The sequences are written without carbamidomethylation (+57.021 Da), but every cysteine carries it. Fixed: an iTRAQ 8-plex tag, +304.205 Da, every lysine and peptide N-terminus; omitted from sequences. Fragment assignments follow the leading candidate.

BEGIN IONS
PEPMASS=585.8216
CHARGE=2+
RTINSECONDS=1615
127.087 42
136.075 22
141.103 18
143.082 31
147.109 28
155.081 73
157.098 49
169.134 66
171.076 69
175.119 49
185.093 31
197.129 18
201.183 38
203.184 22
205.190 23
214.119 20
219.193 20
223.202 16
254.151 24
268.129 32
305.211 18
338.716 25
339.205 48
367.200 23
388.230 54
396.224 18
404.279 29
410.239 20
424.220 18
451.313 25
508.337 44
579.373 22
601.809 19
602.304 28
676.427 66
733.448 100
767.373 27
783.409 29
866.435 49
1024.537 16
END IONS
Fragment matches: y1 at 175.119 | y3 at 388.230 | y6 at 767.373 | b1 at 404.279 | b4 at 783.409 | immonium Y at 136.075 | cleaved tag at 305.211
Best hit: VTYDVNR (confidence 80%)

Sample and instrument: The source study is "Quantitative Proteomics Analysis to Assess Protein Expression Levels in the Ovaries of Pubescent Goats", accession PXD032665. This one is from Capra hircus. Recorded for this sample: strain: Anhui white goat; material: ovary; itraq mix: prepubertal and pubertal ovaries. Enzyme used for proteolysis: trypsin. Instrument | Q Exactive HF.